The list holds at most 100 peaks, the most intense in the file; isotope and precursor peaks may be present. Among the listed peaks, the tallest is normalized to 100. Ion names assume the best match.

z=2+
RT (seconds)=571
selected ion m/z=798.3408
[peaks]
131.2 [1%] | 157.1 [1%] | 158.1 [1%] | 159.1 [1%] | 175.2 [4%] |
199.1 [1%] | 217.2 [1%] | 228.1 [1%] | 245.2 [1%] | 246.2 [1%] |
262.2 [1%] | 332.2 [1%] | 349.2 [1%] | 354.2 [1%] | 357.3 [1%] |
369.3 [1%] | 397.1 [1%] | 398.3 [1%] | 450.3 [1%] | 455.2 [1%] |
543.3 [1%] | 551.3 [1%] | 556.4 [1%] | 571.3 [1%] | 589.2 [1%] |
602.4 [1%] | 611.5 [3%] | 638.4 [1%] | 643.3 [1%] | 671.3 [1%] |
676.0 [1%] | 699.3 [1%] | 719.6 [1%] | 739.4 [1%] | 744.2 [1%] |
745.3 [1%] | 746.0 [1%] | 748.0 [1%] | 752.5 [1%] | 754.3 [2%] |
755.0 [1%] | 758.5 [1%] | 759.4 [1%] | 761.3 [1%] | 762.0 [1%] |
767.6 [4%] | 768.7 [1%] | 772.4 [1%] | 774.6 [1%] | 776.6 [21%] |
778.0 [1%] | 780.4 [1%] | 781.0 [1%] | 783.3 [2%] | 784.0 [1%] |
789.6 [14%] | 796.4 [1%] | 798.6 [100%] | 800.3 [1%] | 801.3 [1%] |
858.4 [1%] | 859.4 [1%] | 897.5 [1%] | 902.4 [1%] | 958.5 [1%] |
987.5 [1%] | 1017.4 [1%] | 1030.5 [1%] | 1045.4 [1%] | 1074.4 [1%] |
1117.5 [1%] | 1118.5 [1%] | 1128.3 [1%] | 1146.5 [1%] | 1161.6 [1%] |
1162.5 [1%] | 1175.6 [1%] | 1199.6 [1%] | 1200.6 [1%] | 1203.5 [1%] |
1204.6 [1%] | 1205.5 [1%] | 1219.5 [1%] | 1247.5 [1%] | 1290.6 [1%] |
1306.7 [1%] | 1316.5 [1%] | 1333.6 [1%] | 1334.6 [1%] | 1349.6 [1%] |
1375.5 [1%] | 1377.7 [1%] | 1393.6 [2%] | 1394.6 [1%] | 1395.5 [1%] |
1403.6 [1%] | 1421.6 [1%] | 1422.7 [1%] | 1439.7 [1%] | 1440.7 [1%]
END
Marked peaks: 789.6 is precursor-H2O 2+; 175.2 is y1; 783.3 is b8-NH3; 1393.6 is a15; 159.1 is b2; 397.1 is b4; 1199.6 is y12; 158.1 is y1-NH3; 748.0 is y15 2+; 245.2 is y2-NH3; 1421.6 is b15; 800.3 is b8; 262.2 is y2; 1219.5 is a13; 228.1 is b3-H2O; 772.4 is a8; 719.6 is y14 2+; 1333.6 is y13-NH3; 332.2 is y3-NH3; 1306.7 is a14; 551.3 is y5; 1247.5 is b13; 369.3 is a4; 699.3 is b7; 1200.6 is y12 M+1; 1422.7 is b15 M+1; 398.3 is b4 M+1
Top candidate: TGSESSQTGTSTTSSR and a sodium ion in place of a proton (+21.982 Da), position not fixed by the fragments
How sure: 90%
From protein: Eukaryotic translation initiation factor 4B (EIF4B, P23588)
Residues: 420-435
Organism: Homo sapiens

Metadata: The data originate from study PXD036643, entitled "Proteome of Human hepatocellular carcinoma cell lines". Taxonomy: Homo sapiens. The proteins were cleaved with trypsin. Spectra from Q Exactive HF, fragmentation method HCD. Fragments were measured at unit resolution, so match them within 0.5 m/z.